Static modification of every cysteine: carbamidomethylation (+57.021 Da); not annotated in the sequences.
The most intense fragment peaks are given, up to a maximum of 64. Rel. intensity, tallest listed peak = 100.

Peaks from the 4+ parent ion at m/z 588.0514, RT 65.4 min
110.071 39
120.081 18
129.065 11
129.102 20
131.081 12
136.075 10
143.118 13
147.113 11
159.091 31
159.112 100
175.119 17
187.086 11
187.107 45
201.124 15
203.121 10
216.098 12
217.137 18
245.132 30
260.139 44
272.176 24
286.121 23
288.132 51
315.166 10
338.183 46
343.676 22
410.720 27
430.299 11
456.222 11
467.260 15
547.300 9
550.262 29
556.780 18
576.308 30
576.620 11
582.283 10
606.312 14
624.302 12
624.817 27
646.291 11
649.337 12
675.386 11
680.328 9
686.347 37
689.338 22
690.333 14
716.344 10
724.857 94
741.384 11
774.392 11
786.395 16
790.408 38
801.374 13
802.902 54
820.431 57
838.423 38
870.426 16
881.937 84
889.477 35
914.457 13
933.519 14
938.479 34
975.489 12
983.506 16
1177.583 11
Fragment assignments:
110.07 Imm-H
129.07 internal AG
159.09 Imm-W
159.11 a2+
175.12 y1+
187.11 b2+
201.12 internal VT
216.10 internal SAG
315.17 internal SAGV
456.22 b4-H2O+
547.30 y4+
624.82 y11++
680.33 y12-H2O++
689.34 y12++
716.34 y13-NH3++
724.86 y13++
741.38 y6+
774.39 y14++
802.90 y15++
838.42 y16++
870.43 y7+
881.94 y17++
938.48 y18++
983.51 y8+
1177.58 y10+
Peptide: SVTWISAGVAEAGHLEGHCLVR (firm)
Monoisotopic mass: 2348.1695 Da; Precursor error: +3.0 ppm; Protein: F-box only protein 22 (Fbxo22, Q78JE5); Position in protein: 64-85; Protein's organism: Mus musculus; Residues the ladder does not order: S1-V2, T3-W4, G13-H14, G17-H18, C19-V21

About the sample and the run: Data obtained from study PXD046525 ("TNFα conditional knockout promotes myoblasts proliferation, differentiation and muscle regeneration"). Sample source (organism): Mus musculus. The sample: material: primary myoblasts; genotype: floxed control (Tnf flox); time: 2 days differentiation; extract: cytoplasmic protein fraction. The protease here was trypsin. Recorded with HCD fragmentation (instrument: Orbitrap Exploris 480).